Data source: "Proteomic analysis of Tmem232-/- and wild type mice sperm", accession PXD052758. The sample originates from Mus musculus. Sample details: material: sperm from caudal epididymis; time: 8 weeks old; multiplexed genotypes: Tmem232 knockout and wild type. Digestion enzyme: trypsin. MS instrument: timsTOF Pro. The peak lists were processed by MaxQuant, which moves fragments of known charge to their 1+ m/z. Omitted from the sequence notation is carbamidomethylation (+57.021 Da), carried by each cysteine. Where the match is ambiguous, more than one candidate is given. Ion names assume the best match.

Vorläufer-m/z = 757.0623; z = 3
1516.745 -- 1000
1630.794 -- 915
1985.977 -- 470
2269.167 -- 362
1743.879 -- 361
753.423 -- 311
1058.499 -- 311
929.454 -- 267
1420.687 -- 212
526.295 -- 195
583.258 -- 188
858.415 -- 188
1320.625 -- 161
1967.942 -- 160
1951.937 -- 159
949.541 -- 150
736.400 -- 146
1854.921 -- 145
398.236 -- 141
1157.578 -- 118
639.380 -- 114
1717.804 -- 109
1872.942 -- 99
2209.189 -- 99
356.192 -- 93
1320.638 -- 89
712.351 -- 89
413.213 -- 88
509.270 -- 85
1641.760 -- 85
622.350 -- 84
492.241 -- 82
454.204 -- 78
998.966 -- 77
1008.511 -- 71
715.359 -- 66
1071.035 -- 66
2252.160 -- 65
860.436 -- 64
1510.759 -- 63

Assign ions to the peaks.
INQ internal	356.192
b4	398.236
GINQ internal	413.213
y3	454.204
b5-NH3	509.270
b5	526.295
y4	583.258
b6-NH3	622.350
b6	639.380
b7-NH3	736.400
b7	753.423
y6	858.415
y7	929.454
b9	949.541
y8	1058.499
y9	1157.578
y10	1320.625
y12	1516.745
y13	1630.794
y14	1743.879
y15-NH3	1854.921
y16-H2O	1967.942
y16	1985.977
parent	2269.167

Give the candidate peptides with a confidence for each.
LGINQINPVYVEAFKECFK (confidence 0.99)

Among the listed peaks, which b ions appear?
b4, b5, b6, b7 and b9.

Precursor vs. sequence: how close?
That is an error of +1.7 ppm, since the calculated m/z is 757.0610.

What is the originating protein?
Cysteine protease ATG4A (Atg4a, Q8C9S8), residues 228 to 246; number of other genes with the same peptide: 1.